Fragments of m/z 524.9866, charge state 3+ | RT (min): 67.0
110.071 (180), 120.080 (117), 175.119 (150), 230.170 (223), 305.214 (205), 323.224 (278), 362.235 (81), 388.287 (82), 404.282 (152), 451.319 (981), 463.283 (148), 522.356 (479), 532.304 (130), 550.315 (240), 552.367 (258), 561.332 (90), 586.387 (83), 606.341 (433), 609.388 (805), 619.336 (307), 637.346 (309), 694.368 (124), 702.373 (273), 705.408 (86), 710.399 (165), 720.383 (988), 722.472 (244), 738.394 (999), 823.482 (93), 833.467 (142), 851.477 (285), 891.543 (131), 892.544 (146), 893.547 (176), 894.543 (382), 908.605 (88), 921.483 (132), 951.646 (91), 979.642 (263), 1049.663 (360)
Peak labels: y1 (451.32) | y2 (522.36) | y3 (609.39) | y4 (722.47) | b1 (362.24) | b2 (463.28) | b3 (550.32) | b4 (637.35) | b5 (738.39) | b6 (851.48) | b3-18 (532.30) | b4-18 (619.34) | b5-18 (720.38) | b6-18 (833.47) | a5 (710.40) | a6 (823.48) | cleaved tag (305.21)
Interpretation: (tmtpro)-GTSSTILSAK(tmtpro)
Est. probability: 0.99
Competing matches: -
Modified residues: a TMTpro tag on the N-terminus and a TMTpro tag on K10 | Molecular formula: C56[13C]14H123N13[15N]4O22 | Monoisotopic mass: 1571.9380 Da | Mass error: +0.0 ppm | Backbone bonds with an ion: 9 of 9 | From protein: Large ribosomal subunit protein mL37 (Mrpl37, Q921S7) | Location: 224-233 | Species: Mus musculus | Neutral mass: 1571.938 Da | Residues whose order the peaks leave open: none

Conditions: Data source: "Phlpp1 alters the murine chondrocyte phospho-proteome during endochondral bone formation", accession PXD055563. The sample was sourced from Mus musculus. Sample conditions: material: chondrocytes; extract: total protein (unenriched); fraction: 12. Proteins were subjected to digestion with trypsin. Run on Orbitrap Fusion Lumos.